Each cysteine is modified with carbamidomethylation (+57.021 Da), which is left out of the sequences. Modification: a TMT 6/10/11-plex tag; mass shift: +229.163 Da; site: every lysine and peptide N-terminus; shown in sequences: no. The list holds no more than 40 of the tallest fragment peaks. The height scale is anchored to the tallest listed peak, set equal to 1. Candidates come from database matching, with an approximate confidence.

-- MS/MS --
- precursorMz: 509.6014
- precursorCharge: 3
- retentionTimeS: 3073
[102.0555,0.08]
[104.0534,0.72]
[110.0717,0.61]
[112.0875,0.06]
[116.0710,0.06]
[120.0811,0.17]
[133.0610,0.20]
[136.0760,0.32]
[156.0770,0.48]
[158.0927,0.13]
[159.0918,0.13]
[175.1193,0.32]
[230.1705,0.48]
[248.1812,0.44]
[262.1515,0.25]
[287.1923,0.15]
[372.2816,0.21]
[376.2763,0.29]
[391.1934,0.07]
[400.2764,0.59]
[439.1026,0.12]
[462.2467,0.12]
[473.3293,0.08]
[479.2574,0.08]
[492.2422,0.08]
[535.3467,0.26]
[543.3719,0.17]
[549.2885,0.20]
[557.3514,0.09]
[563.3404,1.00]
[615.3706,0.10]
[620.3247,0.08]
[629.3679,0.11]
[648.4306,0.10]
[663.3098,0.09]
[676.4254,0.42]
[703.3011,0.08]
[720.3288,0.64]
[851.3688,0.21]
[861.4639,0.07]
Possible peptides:
* GLYIMGGNTESR (99%)
Calculated mass: 1525.7762 Da
Error: +4.1 ppm
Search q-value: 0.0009
Protein: Si:dkey-4e7.3 (si:dkey-4e7.3, A0A669EFT0)
Residues the ladder does not order: G7-N8
Matched peaks:
102.0555: Imm-E
104.0534: Imm-M
112.0875: Imm-R-NH3
136.0760: Imm-Y
158.0927: y1-NH3
175.1193: y1
230.1705: tag ion
262.1515: y2
287.1923: b1
372.2816: a2
391.1934: y3
400.2764: b2
492.2422: y4
535.3467: a3
563.3404: b3
648.4306: a4
663.3098: y6
676.4254: b4
703.3011: y7-NH3
720.3288: y7
851.3688: y8

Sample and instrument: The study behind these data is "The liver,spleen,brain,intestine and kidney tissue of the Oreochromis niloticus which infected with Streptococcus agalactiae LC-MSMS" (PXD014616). Taxonomy: Oreochromis niloticus niloticus. Recorded for this sample: fraction: 5. The peptides result from digestion with trypsin. Instrument: Q Exactive; fragmentation: HCD.